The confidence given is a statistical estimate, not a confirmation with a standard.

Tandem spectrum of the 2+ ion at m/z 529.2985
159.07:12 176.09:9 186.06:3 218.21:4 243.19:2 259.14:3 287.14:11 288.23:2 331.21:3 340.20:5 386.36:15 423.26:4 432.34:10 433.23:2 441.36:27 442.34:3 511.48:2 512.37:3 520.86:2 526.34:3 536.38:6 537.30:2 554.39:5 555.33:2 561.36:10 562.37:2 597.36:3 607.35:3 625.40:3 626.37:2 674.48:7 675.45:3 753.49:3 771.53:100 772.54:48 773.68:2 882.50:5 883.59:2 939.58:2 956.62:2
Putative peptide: TGQPLETIAK
Est. probability: 99%
Modifications: none; Chemical formula: C46H80N12O16; Mass error: +0.9 ppm; Matched intensity: 80%; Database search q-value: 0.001; Stretches of unproven order: A9-K10
Peak annotations: 159.07 [b2] | 218.21 [y2] | 259.14 [a3] | 287.14 [b3] | 331.21 [y3] | 386.36 [y7(2+)] | 432.34 [y4] | 433.23 [y4 13C] | 441.36 [y8-H2O(2+)] | 561.36 [y5] | 562.37 [y5 13C] | 626.37 [b6] | 674.48 [y6] | 675.45 [y6 13C] | 753.49 [y7-H2O] | 771.53 [y7] | 772.54 [y7 13C] | 882.50 [y8-NH3] | 939.58 [y9-NH3] | 956.62 [y9]

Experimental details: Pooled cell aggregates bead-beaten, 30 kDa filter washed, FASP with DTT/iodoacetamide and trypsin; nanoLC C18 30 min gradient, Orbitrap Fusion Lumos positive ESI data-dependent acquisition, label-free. Experimental condition: organism: enrichment culture (Acetobacterium wieringae and Comamonas sp.); material: cells; medium: H2/bicarbonate minimal medium; treatment: no isoprene; time: 10 days. Digestion protease: trypsin. Precursors were fragmented using HCD; instrument: Orbitrap Fusion Lumos. Fragments were measured at unit resolution, so match them within 0.5 m/z.